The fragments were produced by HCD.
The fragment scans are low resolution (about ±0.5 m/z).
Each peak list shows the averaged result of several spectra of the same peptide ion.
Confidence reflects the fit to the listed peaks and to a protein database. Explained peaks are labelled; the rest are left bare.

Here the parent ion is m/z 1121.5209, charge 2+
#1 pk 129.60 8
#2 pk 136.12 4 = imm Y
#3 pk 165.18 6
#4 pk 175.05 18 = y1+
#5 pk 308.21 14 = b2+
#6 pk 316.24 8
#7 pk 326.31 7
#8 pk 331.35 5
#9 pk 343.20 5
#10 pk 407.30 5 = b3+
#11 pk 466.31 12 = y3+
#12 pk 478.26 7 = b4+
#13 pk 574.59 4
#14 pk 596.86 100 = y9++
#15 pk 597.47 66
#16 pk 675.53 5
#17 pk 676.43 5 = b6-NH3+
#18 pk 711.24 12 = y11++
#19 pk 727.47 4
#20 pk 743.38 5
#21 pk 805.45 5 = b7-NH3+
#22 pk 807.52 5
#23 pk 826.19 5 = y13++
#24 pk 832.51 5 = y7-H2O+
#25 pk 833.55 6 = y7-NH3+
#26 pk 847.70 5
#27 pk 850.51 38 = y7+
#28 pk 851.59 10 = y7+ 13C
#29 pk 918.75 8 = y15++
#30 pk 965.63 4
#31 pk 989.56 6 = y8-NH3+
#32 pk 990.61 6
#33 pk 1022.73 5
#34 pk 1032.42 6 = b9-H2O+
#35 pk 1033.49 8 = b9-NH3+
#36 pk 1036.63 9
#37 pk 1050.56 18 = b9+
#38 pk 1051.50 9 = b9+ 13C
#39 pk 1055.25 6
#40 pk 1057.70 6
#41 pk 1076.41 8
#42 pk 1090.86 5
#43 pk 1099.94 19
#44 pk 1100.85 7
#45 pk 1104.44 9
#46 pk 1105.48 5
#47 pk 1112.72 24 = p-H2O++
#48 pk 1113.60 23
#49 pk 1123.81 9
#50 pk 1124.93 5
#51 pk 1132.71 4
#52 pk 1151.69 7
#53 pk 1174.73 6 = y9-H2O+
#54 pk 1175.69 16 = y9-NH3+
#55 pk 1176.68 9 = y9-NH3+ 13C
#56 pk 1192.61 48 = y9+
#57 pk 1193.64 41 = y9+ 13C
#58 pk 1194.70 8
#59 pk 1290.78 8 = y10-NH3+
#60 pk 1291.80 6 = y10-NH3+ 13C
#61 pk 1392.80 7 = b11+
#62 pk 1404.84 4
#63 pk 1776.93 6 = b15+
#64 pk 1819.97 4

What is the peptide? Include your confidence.
#1 FC(cam)VANTELDWRPGTEQYR (0.99)